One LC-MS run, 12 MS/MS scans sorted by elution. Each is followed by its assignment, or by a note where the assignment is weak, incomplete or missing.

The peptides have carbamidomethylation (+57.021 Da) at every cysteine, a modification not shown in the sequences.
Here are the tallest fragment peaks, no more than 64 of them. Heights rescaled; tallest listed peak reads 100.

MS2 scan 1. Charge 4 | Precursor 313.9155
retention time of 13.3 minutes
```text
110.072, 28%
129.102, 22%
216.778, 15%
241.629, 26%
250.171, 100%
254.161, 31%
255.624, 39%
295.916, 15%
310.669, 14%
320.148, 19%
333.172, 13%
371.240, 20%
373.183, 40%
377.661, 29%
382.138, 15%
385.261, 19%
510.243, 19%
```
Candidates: {"RTDHEDPRVK": 0.90}
Precursor mass error: +0.7 ppm
Explained intensity: 78%
Species: Homo sapiens
Fragment assignments:
- y4++, 250.171
- b3, 373.183
- b4, 510.243
- b4++, 255.624
- b5++, 320.148
- b6++, 377.661
- y1-H2O, 129.102
- y3-NH3, 385.261
- int. PR, 254.161
- int. DHE, 382.138
- immonium H, 110.072

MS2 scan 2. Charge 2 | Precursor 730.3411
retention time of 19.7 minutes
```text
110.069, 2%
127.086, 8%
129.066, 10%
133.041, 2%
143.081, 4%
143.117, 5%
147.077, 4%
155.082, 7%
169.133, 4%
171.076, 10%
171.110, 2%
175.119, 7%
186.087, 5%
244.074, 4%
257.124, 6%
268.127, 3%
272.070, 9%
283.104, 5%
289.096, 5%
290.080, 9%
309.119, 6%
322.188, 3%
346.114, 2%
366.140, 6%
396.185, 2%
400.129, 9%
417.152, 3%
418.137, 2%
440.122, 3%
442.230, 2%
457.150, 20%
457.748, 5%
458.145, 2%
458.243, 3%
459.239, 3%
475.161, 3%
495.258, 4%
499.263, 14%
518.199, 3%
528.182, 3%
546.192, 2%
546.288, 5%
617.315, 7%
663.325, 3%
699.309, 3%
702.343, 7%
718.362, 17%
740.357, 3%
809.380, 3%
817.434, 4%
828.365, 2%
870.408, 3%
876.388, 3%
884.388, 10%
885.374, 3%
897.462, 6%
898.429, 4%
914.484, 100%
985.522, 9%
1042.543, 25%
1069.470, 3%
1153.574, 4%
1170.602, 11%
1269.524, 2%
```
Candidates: {"ECQGAPVTASHFR": 0.99}
Precursor mass error: +0.2 ppm
Explained intensity: 64%
Species: Homo sapiens
Fragment assignments:
- y1, 175.119
- y2, 322.188
- y5, 617.315
- y6, 718.362
- y7, 817.434
- y8, 914.484
- y8++, 457.748
- y9, 985.522
- y10, 1042.543
- y11, 1170.602
- b2, 290.080
- b3, 418.137
- b4, 475.161
- b5, 546.192
- y8-NH3, 897.462
- y11-NH3, 1153.574
- b2-H2O, 272.070
- b3-H2O, 400.129
- b4-H2O, 457.150
- b5-H2O, 528.182
- a5, 518.199
- int. GA, 129.066
- int. QG, 186.087
- int. QGA, 257.124
- int. CQ, 289.096
- int. CQGA, 417.152
- immonium H, 110.069

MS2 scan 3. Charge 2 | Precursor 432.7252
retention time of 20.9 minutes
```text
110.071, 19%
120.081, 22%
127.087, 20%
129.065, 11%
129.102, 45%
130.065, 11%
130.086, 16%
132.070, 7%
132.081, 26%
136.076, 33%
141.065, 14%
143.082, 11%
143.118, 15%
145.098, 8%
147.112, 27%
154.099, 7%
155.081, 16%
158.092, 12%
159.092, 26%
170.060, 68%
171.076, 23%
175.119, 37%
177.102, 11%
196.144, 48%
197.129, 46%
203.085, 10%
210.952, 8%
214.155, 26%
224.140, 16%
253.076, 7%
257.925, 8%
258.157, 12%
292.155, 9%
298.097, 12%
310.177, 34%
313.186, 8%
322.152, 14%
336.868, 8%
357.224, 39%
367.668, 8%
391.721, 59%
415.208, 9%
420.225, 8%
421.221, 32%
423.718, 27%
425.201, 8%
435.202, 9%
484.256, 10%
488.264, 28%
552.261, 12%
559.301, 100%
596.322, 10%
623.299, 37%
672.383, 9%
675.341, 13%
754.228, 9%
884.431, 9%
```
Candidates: {"QLAMVM[+15.9949]R": 0.98}
Precursor mass error: +0.1 ppm
Explained intensity: 35%
Species: Homo sapiens
Fragment assignments:
- y1, 175.119
- y2, 322.152
- y3, 421.221
- y4, 552.261
- y5, 623.299
- b3, 313.186
- y1-NH3, 158.092
- y2-CH4SO, 258.157
- y3-CH4SO, 357.224
- y4-CH4SO, 488.264
- y5-CH4SO, 559.301
- y6-CH4SO, 672.383
- b2-H2O, 224.140
- a2, 214.155
- precursor-H2O++, 423.718

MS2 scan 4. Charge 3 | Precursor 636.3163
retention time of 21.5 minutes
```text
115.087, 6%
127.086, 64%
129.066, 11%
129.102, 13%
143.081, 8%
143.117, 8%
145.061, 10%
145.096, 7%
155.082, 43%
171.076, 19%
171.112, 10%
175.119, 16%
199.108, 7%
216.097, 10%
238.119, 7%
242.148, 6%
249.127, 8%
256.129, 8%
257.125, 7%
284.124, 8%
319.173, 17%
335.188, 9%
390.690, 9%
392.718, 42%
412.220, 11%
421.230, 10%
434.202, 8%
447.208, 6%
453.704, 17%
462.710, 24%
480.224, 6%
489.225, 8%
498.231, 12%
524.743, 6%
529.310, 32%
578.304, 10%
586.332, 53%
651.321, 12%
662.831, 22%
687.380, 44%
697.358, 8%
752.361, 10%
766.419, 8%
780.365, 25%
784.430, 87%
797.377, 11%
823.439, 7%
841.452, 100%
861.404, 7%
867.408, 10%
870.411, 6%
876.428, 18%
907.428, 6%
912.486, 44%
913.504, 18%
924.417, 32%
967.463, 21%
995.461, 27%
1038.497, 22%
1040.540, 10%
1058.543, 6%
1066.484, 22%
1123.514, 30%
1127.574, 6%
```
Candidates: {"GERGPPGESGAAGPTGPIGSR": 0.99}
Precursor mass error: -1.2 ppm
Explained intensity: 84%
Species: Homo sapiens
Fragment assignments:
- y1, 175.119
- y3, 319.173
- y5, 529.310
- y6, 586.332
- y7, 687.380
- y8, 784.430
- y8++, 392.718
- y9, 841.452
- y9++, 421.230
- y10, 912.486
- y12, 1040.540
- y13, 1127.574
- b5++, 249.127
- b7, 651.321
- b8, 780.365
- b9++, 434.202
- b10, 924.417
- b10++, 462.710
- b11, 995.461
- b11++, 498.231
- b12, 1066.484
- b13, 1123.514
- y7-H2O++, 335.188
- y8-H2O, 766.419
- y9-H2O, 823.439
- y9-H2O++, 412.220
- b5-NH3, 480.224
- b10-H2O++, 453.704
- b11-H2O++, 489.225
- b12-H2O++, 524.743
- a11, 967.463
- a12, 1038.497
- int. AA-CO, 115.087
- int. GP-CO, 127.086
- int. GA, 129.066
- int. AA, 143.081
- int. IG-CO, 143.117
- int. SG, 145.061
- int. GP, 155.082
- int. IG, 171.112
- int. PT, 199.108
- int. SGA, 216.097
- int. GPT-H2O, 238.119
- int. GPT, 256.129
- int. GAAG, 257.125
- int. PGE, 284.124

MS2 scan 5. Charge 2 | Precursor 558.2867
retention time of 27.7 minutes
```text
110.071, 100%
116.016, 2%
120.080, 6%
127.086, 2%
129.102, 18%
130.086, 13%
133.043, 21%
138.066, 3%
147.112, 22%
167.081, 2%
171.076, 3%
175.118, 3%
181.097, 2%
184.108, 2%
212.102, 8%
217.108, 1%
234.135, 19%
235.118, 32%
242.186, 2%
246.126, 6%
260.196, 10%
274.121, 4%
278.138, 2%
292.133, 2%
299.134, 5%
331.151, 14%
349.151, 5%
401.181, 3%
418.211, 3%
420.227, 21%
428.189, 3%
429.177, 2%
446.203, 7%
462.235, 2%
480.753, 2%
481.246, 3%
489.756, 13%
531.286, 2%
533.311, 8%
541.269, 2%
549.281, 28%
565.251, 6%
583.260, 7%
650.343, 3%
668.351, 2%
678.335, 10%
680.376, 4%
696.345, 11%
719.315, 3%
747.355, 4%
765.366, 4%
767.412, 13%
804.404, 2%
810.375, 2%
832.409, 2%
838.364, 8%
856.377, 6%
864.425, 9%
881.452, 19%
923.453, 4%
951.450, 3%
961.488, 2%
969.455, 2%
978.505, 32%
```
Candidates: {"HPNSFICLK": 0.99}
Precursor mass error: -0.5 ppm
Explained intensity: 87%
Species: Homo sapiens
Fragment assignments:
- y1, 147.112
- y2, 260.196
- y3, 420.227
- y4, 533.311
- y5, 680.376
- y6, 767.412
- y7, 881.452
- y8, 978.505
- y8++, 489.756
- b2, 235.118
- b5, 583.260
- b5++, 292.133
- b6, 696.345
- b7, 856.377
- b8, 969.455
- y1-H2O, 129.102
- y1-NH3, 130.086
- y2-H2O, 242.186
- y7-NH3, 864.425
- y8-H2O++, 480.753
- y8-NH3++, 481.246
- b2-H2O, 217.108
- b3-H2O, 331.151
- b5-H2O, 565.251
- b6-H2O, 678.335
- b7-H2O, 838.364
- b8-H2O, 951.450
- a6, 668.351
- precursor-H2O++, 549.281
- int. PN-CO, 184.108
- int. PN, 212.102
- int. IC-CO, 246.126
- int. IC, 274.121
- int. PNS, 299.134
- int. NSF, 349.151
- int. PNSF, 446.203
- int. NSFI, 462.235
- int. PNSFIC, 719.315
- immonium H, 110.071
- immonium F, 120.080
- immonium C(cam), 133.043

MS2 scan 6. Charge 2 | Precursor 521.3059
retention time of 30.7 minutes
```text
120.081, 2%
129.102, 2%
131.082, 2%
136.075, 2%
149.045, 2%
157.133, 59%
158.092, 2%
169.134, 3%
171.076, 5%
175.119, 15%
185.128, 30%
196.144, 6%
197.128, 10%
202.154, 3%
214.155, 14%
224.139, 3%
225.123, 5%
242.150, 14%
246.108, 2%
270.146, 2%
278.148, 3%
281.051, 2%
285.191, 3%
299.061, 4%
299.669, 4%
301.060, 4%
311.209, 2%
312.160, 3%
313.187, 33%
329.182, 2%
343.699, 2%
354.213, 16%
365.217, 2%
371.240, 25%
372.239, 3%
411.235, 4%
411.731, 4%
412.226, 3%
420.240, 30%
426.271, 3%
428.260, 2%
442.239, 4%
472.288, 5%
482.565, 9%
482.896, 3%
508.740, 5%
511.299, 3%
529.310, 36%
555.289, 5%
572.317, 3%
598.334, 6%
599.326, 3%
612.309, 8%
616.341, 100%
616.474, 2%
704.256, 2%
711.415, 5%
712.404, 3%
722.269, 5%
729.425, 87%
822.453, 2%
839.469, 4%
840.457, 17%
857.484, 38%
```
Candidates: {"ALQLSGTPVR": 0.99}
Precursor mass error: -0.6 ppm
Explained intensity: 83%
Species: Homo sapiens
Fragment assignments:
- y1, 175.119
- y3, 371.240
- y4, 472.288
- y5, 529.310
- y6, 616.341
- y7, 729.425
- y7++, 365.217
- y8, 857.484
- b2, 185.128
- b3, 313.187
- b4, 426.271
- y1-NH3, 158.092
- y3-NH3, 354.213
- y5-H2O, 511.299
- y6-H2O, 598.334
- y6-H2O++, 299.669
- y7-H2O, 711.415
- y7-NH3, 712.404
- y8-H2O, 839.469
- y8-NH3, 840.457
- y8-H2O++, 420.240
- a2, 157.133
- a3, 285.191
- int. PV-CO, 169.134
- int. PV, 197.128
- int. LQ-CO, 214.155
- int. LQ, 242.150
- int. SGT, 246.108
- int. QLS, 329.182

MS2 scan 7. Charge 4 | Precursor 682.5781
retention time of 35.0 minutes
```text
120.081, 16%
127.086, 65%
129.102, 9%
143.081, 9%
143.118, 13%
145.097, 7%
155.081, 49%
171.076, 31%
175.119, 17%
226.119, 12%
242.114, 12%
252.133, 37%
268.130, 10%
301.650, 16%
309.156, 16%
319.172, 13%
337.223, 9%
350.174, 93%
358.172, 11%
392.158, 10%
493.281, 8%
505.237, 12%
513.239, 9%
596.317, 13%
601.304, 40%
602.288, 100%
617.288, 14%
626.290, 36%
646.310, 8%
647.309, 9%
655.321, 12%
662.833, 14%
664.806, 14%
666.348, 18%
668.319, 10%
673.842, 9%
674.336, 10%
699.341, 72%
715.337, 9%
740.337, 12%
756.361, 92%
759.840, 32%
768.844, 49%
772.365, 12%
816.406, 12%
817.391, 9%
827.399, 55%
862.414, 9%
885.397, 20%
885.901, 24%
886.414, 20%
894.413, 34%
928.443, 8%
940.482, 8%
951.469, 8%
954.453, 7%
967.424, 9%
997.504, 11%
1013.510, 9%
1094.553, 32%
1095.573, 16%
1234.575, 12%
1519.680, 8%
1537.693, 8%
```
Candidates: {"QGPSGASGERGPPGPM[+15.9949]GPPGLAGPPGESGR": 0.70, "QGPSGASGERGPP[+15.9949]GPMGPPGLAGPPGESGR": 0.15}
The site of the modification is ambiguous.
Species: Homo sapiens
Fragment assignments for the leading candidate:
- y1, 175.119
- y3, 319.172
- y5, 505.237
- y6, 602.288
- y6++, 301.650
- y7, 699.341
- y7++, 350.174
- y8, 756.361
- y9, 827.399
- y10, 940.482
- y11, 997.504
- y12, 1094.553
- b16++, 740.337
- b17++, 768.844
- b20++, 894.413
- b11-NH3, 967.424
- b17-H2O++, 759.840
- b20-H2O++, 885.397
- b20-NH3++, 885.901
- int. GP-CO, 127.086
- int. GP, 155.081
- int. AGP, 226.119
- int. GPS, 242.114
- int. GPP, 252.133
- int. GPPG, 309.156

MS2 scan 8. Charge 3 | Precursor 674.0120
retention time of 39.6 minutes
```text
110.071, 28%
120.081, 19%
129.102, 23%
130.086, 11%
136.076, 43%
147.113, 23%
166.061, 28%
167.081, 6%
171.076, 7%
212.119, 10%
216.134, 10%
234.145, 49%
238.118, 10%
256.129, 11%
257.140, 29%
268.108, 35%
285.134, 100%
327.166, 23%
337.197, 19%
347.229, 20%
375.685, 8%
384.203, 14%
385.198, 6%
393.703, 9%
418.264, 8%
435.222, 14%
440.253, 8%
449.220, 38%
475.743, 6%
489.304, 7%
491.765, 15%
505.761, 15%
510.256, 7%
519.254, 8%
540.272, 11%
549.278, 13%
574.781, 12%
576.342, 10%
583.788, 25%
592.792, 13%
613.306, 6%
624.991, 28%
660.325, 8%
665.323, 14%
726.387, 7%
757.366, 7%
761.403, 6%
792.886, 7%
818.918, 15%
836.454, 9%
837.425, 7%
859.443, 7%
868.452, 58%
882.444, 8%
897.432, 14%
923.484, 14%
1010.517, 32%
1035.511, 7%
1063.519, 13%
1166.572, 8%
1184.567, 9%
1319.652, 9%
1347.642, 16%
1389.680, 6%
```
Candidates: {"FHVDRNQLSSYPSAALSK": 0.99}
Precursor mass error: -1.6 ppm
Explained intensity: 76%
Species: Homo sapiens
Fragment assignments:
- y1, 147.113
- y2, 234.145
- y3, 347.229
- y4, 418.264
- y5, 489.304
- y7++, 337.197
- y8, 836.454
- y9, 923.484
- y14++, 761.403
- y15++, 818.918
- y16++, 868.452
- y17+++, 624.991
- b2, 285.134
- b3, 384.203
- b7, 897.432
- b7++, 449.220
- b8, 1010.517
- b8++, 505.761
- b9++, 549.278
- b10++, 592.792
- b11, 1347.642
- y1-H2O, 129.102
- y1-NH3, 130.086
- y2-H2O, 216.134
- y16-H2O++, 859.443
- b9-H2O++, 540.272
- b10-H2O, 1166.572
- b10-H2O++, 583.788
- b11-H2O++, 665.323
- b13-H2O++, 757.366
- b14-H2O++, 792.886
- a2, 257.140
- a11, 1319.652
- int. PSA-H2O, 238.118
- int. PSA, 256.129
- int. PSAA, 327.166
- int. PSAAL, 440.253
- immonium H, 110.071
- immonium F, 120.081
- immonium Y, 136.076

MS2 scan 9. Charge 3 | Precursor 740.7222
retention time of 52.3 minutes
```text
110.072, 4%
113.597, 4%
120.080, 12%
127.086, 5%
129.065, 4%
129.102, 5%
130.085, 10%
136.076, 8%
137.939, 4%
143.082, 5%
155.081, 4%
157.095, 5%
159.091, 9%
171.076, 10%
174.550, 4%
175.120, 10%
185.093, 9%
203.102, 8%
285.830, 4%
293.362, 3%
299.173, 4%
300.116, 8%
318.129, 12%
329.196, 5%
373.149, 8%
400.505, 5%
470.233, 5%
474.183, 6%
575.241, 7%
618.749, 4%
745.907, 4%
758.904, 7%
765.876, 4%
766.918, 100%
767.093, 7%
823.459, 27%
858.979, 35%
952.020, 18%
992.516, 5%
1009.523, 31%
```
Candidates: {"TTDWALPSAVGERVHLNPTR": 0.90}
Precursor mass error: +0.0 ppm
Explained intensity: 70%
Species: Homo sapiens
Fragment assignments:
- y1, 175.120
- y14++, 766.918
- y15++, 823.459
- y16++, 858.979
- y17++, 952.020
- y18++, 1009.523
- b2, 203.102
- b3, 318.129
- b5, 575.241
- y4-NH3, 470.233
- b2-H2O, 185.093
- b3-H2O, 300.116
- int. VG-CO, 129.102
- int. VG, 157.095
- int. DWA, 373.149
- immonium H, 110.072
- immonium W, 159.091

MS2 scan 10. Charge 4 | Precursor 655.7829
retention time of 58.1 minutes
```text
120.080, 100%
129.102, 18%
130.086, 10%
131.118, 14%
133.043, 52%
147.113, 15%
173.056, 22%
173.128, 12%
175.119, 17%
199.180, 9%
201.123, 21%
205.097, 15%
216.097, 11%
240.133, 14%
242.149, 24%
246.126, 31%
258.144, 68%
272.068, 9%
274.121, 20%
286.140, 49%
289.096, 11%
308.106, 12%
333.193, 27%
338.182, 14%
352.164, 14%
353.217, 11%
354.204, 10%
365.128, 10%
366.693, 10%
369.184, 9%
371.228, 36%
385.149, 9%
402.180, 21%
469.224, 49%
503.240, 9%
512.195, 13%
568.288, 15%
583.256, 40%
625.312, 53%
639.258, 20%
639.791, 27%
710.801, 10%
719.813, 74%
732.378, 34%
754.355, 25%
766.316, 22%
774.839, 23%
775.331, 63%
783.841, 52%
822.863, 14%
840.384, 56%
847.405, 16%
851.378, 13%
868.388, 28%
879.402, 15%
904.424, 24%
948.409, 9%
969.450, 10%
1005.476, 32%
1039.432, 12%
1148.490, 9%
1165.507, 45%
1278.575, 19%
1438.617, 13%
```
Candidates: {"FGFCPMAAHEEICTTNEGVMYR": 0.99}
Precursor mass error: +0.4 ppm
Explained intensity: 33%
Species: Homo sapiens
Fragment assignments:
- y1, 175.119
- y2, 338.182
- y3, 469.224
- y4, 568.288
- y5, 625.312
- y6, 754.355
- y7, 868.388
- y8, 969.450
- b2, 205.097
- b3, 352.164
- b4, 512.195
- b11++, 639.258
- y7-NH3, 851.378
- int. MAA, 274.121
- int. EGV, 286.140
- int. GFC, 365.128
- immonium F, 120.080
- immonium C(cam), 133.043

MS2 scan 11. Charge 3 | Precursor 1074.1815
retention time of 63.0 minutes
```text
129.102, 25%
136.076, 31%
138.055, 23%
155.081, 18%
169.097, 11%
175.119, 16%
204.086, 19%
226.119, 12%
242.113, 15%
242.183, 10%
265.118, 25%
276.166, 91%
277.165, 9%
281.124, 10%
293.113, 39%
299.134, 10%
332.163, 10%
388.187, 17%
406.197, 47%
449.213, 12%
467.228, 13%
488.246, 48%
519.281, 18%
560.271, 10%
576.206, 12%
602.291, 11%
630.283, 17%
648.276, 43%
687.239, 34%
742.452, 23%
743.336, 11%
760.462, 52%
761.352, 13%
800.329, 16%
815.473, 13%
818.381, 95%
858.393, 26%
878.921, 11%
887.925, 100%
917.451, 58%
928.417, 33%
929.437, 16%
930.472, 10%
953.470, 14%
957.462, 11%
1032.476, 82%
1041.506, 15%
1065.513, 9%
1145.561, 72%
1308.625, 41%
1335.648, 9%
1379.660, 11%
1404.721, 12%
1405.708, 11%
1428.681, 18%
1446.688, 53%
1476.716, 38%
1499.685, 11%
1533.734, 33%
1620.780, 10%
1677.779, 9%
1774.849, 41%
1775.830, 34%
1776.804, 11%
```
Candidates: {"EYLIKLPEDCGQPGSGPAYLDVGLCPDTR": 0.99}
Precursor mass error: +0.3 ppm
Explained intensity: 74%
Species: Homo sapiens
Fragment assignments:
- y1, 175.119
- y2, 276.166
- y4, 488.246
- y5, 648.276
- y7, 818.381
- y8, 917.451
- y9, 1032.476
- y10, 1145.561
- y11, 1308.625
- y12, 1379.660
- y13, 1476.716
- y14, 1533.734
- y15, 1620.780
- y16, 1677.779
- y17, 1774.849
- y17++, 887.925
- b2, 293.113
- b3, 406.197
- b4, 519.281
- b6, 760.462
- b12, 1446.688
- y17-H2O++, 878.921
- b3-H2O, 388.187
- b6-H2O, 742.452
- b12-H2O, 1428.681
- a2, 265.118
- int. PG, 155.081
- int. PA, 169.097
- int. QP, 226.119
- int. PGS, 242.113
- int. PGSG, 299.134
- int. PAY, 332.163
- int. PAYLD, 560.271
- int. PEDCGQ, 687.239
- immonium Y, 136.076

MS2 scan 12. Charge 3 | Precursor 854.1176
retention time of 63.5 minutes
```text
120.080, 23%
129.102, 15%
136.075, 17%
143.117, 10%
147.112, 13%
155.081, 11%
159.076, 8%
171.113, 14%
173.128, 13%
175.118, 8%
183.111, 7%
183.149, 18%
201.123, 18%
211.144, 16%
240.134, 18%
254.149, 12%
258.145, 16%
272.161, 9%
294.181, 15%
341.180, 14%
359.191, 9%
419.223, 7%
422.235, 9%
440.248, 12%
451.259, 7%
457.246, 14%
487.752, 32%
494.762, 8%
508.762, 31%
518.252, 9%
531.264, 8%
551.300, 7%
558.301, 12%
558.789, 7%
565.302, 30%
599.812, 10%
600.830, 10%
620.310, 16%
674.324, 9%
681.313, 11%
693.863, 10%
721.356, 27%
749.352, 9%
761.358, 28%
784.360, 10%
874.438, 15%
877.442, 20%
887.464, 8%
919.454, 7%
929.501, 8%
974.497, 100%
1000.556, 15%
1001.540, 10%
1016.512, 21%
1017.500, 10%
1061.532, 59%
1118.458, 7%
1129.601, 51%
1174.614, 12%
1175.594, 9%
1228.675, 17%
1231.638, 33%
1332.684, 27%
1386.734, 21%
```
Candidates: {"LPISRNTFAEVTGLSPGVTYYFK": 0.99}
Precursor mass error: -2.5 ppm
Explained intensity: 73%
Species: Homo sapiens
Fragment assignments:
- y1, 147.112
- y2, 294.181
- y3, 457.246
- y4, 620.310
- y5, 721.356
- y7, 877.442
- y8, 974.497
- y8++, 487.752
- y9, 1061.532
- y9++, 531.264
- y10, 1174.614
- y11, 1231.638
- y12, 1332.684
- y21++, 1175.594
- b2, 211.144
- b9, 1000.556
- b10, 1129.601
- b10++, 565.302
- b11, 1228.675
- b13, 1386.734
- b13++, 693.863
- y1-H2O, 129.102
- a2, 183.149
- int. GL-CO, 143.117
- int. PG, 155.081
- int. TG, 159.076
- int. GL, 171.113
- int. IS-CO, 173.128
- int. IS-H2O, 183.111
- int. IS, 201.123
- int. VTG-H2O, 240.134
- int. PGV, 254.149
- int. VTG, 258.145
- int. TGL, 272.161
- int. SPGV, 341.180
- int. TGLS, 359.191
- immonium F, 120.080
- immonium Y, 136.075

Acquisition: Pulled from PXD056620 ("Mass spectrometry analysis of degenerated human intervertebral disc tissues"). This one is from Homo sapiens. Degenerated human intervertebral disc tissues from patients undergoing surgery for low back pain were graded histologically as mild or severe degeneration. Label-free proteomics compared protein abundance between the two groups, with matched plasma also analysed. Experimental condition: material: intervertebral disc; clinical group: degenerative disc disease. The proteins were cleaved with trypsin. Precursors were fragmented using HCD; instrument: Q Exactive HF.